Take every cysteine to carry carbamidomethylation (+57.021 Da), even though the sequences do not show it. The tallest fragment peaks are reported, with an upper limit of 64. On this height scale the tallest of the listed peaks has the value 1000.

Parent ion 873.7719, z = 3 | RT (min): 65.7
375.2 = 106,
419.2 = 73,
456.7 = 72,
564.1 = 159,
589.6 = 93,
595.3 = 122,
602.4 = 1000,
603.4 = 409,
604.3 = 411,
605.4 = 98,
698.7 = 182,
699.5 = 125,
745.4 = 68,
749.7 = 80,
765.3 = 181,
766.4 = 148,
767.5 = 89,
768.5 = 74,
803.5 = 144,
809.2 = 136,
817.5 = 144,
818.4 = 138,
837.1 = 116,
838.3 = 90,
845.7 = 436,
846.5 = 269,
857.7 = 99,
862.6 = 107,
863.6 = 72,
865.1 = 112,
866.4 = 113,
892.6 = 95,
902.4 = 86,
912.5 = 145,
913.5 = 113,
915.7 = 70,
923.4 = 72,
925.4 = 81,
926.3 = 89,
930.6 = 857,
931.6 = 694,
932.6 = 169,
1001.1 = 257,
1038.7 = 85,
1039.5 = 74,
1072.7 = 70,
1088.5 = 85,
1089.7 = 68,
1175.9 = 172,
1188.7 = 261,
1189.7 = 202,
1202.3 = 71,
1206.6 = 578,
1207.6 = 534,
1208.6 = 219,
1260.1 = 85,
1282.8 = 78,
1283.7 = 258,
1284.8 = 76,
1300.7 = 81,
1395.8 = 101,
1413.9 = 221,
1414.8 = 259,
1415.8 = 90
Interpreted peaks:
602.4,y6
930.6,b9
1206.6,y12
1207.6,y12 M+1
845.7,y17 2+
603.4,y6 M+1
1413.9,b14
698.7,b14-H2O 2+
765.3,y7
912.5,b9-H2O
817.5,b8
866.4,y8
1395.8,b14-H2O
902.4,y18 2+ or a9
1300.7,b13
1282.8,b13-H2O
923.4,y9
Suggested sequence: MITGEGDLLPVSSLPADGTYPAGTTR
Chance of being right: 0.90
Modified residues: none; Formula: C113H183N29O40S; Calculated monoisotopic mass: 2618.2898 Da; Explained intensity: 44%; Bonds covered: 8 of 25; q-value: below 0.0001; Order taken from the database: M1-L8, P10-S13, P15-D17, P21-R26

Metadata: The sample derives from Cutibacterium granulosum DSM 20700. The proteins underwent trypsin digestion. Spectra were recorded on Orbitrap Fusion Lumos using CID fragmentation. Fragment m/z values are accurate only to about 0.5.